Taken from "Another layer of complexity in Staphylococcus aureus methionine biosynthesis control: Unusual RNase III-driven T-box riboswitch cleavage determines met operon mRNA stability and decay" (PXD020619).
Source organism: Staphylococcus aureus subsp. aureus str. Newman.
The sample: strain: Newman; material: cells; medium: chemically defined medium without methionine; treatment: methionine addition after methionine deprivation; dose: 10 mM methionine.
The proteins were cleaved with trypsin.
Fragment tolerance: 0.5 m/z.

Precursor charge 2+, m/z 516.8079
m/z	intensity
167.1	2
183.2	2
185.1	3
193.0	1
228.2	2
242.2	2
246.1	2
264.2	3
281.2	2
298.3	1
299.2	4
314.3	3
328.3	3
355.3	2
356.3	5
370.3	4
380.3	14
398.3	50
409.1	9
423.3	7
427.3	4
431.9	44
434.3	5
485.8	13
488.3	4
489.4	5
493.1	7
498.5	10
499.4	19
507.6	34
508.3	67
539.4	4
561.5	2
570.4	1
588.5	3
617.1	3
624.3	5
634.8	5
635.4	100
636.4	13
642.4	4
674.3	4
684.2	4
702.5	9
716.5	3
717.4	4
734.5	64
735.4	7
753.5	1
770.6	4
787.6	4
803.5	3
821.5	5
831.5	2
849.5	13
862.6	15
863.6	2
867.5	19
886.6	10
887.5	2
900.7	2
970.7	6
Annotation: 246.1 = y2; 409.1 = y3; 635.4 = y5; 734.5 = y6; 862.6 = y7; 431.9 = y7^2; 488.3 = y8^2; 299.2 = b3; 398.3 = b4; 624.3 = b6; 787.6 = b7; 886.6 = b8; 228.2 = y2-H2O; 716.5 = y6-H2O; 717.4 = y6-NH3; 281.2 = b3-H2O; 380.3 = b4-H2O; 370.3 = a4; 507.6 = prec-H2O^2; 636.4 = y5 13C; 735.4 = y6 13C; 863.6 = y7 13C; 887.5 = b8 13C
Rank 1: GLKVPEYVK (99%)
Modified residues: none
Elemental formula: C49H81N11O13
Error: -0.3 ppm
Bond coverage: 7 of 8
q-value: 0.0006
Protein match: Aconitate hydratase A (acnA, P63433)
Precursor neutral mass: 1031.601 Da
Order taken from the database: P5-E6